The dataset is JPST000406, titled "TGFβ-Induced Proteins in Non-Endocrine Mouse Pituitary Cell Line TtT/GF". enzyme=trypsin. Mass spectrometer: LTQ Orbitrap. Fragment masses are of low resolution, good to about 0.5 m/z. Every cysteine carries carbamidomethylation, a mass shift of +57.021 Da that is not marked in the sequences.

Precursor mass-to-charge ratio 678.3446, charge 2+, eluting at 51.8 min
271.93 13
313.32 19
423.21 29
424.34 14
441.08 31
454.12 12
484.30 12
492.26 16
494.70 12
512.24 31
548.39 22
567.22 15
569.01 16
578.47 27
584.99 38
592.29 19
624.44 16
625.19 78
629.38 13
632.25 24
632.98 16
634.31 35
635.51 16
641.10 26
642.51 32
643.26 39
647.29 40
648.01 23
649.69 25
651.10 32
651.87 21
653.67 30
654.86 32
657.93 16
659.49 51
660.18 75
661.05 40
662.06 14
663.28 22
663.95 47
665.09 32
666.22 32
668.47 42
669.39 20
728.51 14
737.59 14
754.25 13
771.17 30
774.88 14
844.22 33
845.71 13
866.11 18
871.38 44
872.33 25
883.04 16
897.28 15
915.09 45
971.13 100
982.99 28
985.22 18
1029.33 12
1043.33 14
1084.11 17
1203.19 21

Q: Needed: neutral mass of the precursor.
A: 1354.675 Da. Working: subtract the proton mass 1.00728 from the m/z, then multiply by 2.

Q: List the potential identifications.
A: AEAISLQMAQCK(+6.02) 99%

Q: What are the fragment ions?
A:
441.08  y3 +QCK(+6.02)
512.24  y4 +A
643.26  y5 +M
771.17  y6 +Q
971.13  y8 +SL
578.47  y10 2+ +AI
642.51  y11 2+ +E
271.93  b3 +AEA
584.99  b6 +ISL
844.22  b8 +QM
915.09  b9 +A
1043.33  b10 +Q
1203.19  b11 +C
625.19  y5-H2O
754.25  y6-NH3
454.12  b5-H2O
567.22  b6-H2O
897.28  b9-H2O

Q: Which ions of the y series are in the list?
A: y3, y4, y5, y6, y8, y10 and y11.

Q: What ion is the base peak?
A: m/z 971.13 represents y8, namely the last 8 residues (SLQMAQCK), charge 1+.

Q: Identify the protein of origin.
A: TBC1 domain family member 15 (Tbc1d15, Q9CXF4), residues 590 to 601.

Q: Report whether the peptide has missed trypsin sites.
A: There are none.